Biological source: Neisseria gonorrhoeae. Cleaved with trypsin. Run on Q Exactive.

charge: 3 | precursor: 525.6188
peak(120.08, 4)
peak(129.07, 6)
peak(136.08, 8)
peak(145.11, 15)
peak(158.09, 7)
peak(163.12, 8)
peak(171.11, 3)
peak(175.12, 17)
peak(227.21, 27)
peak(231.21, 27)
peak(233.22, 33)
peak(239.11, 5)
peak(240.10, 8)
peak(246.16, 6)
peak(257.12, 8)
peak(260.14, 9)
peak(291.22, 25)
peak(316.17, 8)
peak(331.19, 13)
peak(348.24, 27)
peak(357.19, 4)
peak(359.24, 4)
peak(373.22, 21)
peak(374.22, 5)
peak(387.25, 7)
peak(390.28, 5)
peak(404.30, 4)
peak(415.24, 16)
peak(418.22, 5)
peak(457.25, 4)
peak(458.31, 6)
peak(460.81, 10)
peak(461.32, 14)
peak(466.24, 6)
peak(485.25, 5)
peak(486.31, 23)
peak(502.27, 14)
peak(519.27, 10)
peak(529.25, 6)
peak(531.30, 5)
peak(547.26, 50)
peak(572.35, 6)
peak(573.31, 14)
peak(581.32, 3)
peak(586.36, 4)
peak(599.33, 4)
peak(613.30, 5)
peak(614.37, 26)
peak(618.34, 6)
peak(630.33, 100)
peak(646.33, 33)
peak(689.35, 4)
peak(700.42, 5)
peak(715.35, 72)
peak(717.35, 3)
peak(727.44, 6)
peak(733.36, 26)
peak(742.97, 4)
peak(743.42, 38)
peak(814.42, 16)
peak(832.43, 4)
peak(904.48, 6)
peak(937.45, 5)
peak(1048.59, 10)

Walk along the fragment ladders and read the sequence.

From precursor m/z 525.6188 and charge 3+, the neutral mass comes to 1573.835 Da.

Start at 19.018 (water plus a proton) and follow the y series from the C-terminus:
y1 175.12: +156.10 = R
y2 246.16: +71.04 = A
y3 374.22: +128.06 = Q
y4 502.27: +128.05 = Q
y5 573.31: +71.04 = A
y6 630.33: +57.02 = G
y7 743.42: +113.09 = L/I
Difference between MH+ and the last y ion: 831.42 = a gap of unknown composition

Series: b; read from: N-terminus; start: a proton (1.007):
b1 331.19: +330.18 = W with the terminal +144.10
b2 418.22: +87.03 = S
b3 547.26: +129.04 = E
b4 646.33: +99.07 = V
b5 733.36: +87.03 = S
b6 832.43: +99.07 = V

We match the spectrum to [+144.1021]-WSEVSVLGAQQAR, calculated mass 1573.833 Da. Telling L from I takes more than these masses.

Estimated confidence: 99%
Assignments: GA internal at 129.07, whole tag at 145.11, y1-NH3 at 158.09, LG internal at 171.11, y1 at 175.12, y2 at 246.16, QQ internal at 257.12, b1 at 331.19, y3-NH3 at 357.19, y3 at 374.22, b2 at 418.22, y4-NH3 at 485.25, y4 at 502.27, a3 at 519.27, b3-H2O at 529.25, b3 at 547.26, y5 at 573.31, y6-NH3 at 613.30, a4 at 618.34, y6 at 630.33, b4 at 646.33, b5-H2O at 715.35, b5 at 733.36, y7 at 743.42, b6-H2O at 814.42, b6 at 832.43
Probable second peptide in the scan: [+144.1021]-DLIQIQQQLGK[+144.1021] (3+), giving y1 at 291.22, y2 at 348.24, b2 at 373.22, y3 at 461.32, b3 at 486.31, b4 at 614.37, b5 at 727.44